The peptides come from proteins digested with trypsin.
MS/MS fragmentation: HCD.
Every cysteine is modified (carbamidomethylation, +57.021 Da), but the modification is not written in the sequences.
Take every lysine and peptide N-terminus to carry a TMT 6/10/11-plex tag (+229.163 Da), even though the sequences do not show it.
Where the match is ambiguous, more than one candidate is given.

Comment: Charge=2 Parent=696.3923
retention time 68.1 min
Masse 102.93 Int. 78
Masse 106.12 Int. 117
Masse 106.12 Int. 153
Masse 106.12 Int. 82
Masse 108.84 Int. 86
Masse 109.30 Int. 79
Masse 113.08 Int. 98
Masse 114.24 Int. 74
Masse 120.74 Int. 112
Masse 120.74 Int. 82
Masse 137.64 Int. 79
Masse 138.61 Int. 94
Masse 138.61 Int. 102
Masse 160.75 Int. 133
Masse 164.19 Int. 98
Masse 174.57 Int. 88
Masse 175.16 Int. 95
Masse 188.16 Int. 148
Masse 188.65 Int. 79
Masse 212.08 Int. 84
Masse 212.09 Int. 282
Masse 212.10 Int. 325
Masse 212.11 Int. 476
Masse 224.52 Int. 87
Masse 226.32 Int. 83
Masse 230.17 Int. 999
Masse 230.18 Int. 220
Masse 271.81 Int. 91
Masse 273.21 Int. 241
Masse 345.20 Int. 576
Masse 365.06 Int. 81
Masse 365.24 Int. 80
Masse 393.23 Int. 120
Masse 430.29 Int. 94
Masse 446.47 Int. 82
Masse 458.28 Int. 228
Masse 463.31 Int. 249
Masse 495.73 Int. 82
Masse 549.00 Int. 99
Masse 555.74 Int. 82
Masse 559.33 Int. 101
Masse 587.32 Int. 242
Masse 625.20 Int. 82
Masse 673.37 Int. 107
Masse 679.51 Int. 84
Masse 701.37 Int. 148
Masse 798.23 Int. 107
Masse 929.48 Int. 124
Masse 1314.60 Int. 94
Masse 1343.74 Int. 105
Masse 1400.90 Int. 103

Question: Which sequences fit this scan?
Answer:
1) DLENLDSK (confidence 0.95)

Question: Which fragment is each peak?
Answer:
* 230.17 = cleaved tag
* 345.20 = b1+
* 463.31 = y2+
* 587.32 = b3+
* 458.28 = b2+
* 701.37 = b4+
* 929.48 = b6+
* 673.37 = a4+
* 559.33 = a3+
* 430.29 = a2+

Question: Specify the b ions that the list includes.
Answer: b1, b2, b3, b4 and b6.